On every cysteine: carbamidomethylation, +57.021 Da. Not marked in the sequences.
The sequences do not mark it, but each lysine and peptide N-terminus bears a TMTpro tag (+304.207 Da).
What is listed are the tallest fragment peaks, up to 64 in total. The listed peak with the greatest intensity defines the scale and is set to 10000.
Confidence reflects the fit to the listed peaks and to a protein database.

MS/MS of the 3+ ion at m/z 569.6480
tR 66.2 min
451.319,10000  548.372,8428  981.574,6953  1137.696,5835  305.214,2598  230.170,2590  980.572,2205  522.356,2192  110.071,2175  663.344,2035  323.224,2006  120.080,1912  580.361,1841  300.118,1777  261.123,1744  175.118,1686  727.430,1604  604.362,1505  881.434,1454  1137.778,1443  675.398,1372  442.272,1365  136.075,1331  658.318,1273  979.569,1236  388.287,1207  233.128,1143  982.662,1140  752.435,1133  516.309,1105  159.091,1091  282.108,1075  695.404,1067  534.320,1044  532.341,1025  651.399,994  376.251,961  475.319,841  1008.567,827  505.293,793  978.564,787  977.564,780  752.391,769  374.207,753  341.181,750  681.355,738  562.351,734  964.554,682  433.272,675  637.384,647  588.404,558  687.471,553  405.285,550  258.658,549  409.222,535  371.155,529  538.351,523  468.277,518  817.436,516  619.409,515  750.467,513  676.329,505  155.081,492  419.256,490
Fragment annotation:
  451.319 y1
  580.361 y2
  727.430 y3
  433.272 b1
  534.320 b2
  681.355 b3
  752.391 b4
  881.434 b5
  562.351 y2-H2O
  1008.567 y6-H2O
  516.309 b2-H2O
  663.344 b3-H2O
  817.436 b5-CH4SO
  120.080 Imm-F
  305.214 cleaved tag
Plausible peptides:
* QTM[Oxidation]AEVFEK: 0.99
Modifications: oxidation on M3
Formula: C63[13C]14H125N13[15N]4O23S
Calculated mass: 1705.9206 Da
Precursor error: +0.9 ppm
Bonds covered: 8 of 8
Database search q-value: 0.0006
Source protein: Translocation protein SEC63 homolog (Sec63, Q8VHE0)
Position in protein: 477-485
Organism: Mus musculus

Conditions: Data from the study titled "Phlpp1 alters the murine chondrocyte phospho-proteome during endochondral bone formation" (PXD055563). Origin (species): Mus musculus. Sample conditions: material: chondrocytes; extract: total protein (unenriched); fraction: 11. Enzymatic digestion was performed using trypsin. Source instrument: Orbitrap Fusion Lumos.